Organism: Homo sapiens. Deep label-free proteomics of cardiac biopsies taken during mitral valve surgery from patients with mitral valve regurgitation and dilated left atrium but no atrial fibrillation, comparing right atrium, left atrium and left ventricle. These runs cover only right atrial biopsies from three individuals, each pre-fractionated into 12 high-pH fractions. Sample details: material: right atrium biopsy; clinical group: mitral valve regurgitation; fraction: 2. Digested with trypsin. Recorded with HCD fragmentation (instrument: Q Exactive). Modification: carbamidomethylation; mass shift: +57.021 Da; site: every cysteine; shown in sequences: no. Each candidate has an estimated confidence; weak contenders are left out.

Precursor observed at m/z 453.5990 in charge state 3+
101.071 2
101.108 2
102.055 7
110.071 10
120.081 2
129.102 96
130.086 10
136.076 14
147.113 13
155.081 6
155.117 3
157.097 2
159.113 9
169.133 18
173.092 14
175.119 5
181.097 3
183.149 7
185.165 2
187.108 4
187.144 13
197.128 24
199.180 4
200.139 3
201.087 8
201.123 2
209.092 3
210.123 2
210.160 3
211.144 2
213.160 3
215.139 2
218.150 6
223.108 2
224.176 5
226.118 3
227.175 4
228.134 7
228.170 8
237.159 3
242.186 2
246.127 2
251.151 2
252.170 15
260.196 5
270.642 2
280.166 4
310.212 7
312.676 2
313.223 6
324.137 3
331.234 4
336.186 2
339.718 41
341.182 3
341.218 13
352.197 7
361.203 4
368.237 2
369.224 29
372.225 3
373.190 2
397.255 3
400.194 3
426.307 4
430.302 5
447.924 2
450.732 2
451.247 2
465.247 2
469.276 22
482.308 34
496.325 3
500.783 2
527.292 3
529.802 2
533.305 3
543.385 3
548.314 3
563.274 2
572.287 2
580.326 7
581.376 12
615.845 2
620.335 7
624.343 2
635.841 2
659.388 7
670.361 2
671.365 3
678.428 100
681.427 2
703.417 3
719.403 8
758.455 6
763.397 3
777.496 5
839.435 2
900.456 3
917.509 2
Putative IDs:
- KGQKDVCIVLAK	90%
Elemental formula: C59H107N17O17S
Calculated mass: 1357.7752 Da
Mass error: +0.0 ppm
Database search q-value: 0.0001
Organism: Homo sapiens
Neutral mass: 1357.775 Da
Fragment ions: 147.113 y1; 218.150 y2; 331.234 y3; 430.302 y4; 543.385 y5; 703.417 y6; 917.509 y8; 615.845 y11++; 465.247 b8++; 129.102 y1-H2O; 130.086 y1-NH3; 200.139 y2-H2O; 201.123 y2-NH3; 313.223 y3-H2O; 270.642 b5-NH3++; 400.194 b7-NH3++; 101.108 a1; 447.924 precursor-NH3+++; 101.071 Q immonium
Another precursor seems to contribute: AETGDKVYVHLK, 3+, precursor 453.91. Ions: 201.087 b2; 260.196 y2; 397.255 y3; 496.325 y4; 659.388 y5; 758.455 y6